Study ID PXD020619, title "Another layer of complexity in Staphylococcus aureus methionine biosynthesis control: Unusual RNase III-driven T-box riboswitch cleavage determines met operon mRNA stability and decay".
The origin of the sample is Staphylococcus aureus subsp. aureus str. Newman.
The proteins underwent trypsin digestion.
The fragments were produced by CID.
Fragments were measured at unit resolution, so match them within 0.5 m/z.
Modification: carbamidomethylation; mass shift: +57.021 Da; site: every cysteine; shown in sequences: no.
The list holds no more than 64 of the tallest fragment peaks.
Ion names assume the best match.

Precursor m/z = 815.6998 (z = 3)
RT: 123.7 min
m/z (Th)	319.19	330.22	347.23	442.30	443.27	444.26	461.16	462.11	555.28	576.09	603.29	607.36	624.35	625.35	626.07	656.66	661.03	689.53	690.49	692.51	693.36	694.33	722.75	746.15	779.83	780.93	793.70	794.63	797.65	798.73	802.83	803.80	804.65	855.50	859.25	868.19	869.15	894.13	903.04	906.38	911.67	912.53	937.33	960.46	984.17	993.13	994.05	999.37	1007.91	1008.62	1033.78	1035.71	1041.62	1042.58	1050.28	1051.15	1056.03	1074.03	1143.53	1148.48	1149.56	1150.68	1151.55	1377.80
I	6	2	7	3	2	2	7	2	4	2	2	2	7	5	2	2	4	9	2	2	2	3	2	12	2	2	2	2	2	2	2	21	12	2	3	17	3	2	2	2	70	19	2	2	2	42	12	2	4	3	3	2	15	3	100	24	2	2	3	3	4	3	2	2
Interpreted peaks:
| m/z | ion |
|---|---|
| 1050.28 | y18^2 |
| 911.67 | y16^2 |
| 993.13 | y17^2 |
| 803.80 | y14^2 |
| 868.19 | y15^2 |
| 746.15 | y13^2 |
| 689.53 | y12^2 |
| 347.23 | b2 |
| 461.16 | b3 |
| 624.35 | b4 |
| 319.19 | a2 |
| 661.03 | y11^2 |
| 555.28 | y4 |
| 442.30 | y3 |
| 694.33 | b5-NH3 |
| 984.17 | y17-H2O^2 |
| 607.36 | b4-NH3 |
| 444.26 | b3-NH3 |
| 1377.80 | y12 |
| 462.11 | b3+i |
Plausible peptides:
  CWNYSEDLGAVDELTHLCPR(+10): almost certain, 99%
Mods: a heavy SILAC label on R20; Molecular formula: C98[13C]6H155N25[15N]4O35S2; Calculated mass: 2444.0764 Da; Share of listed intensity explained: 65%; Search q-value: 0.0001; Taxon: Staphylococcus aureus; Residues the ladder does not order: C1-W2, A10-H16, C18-R20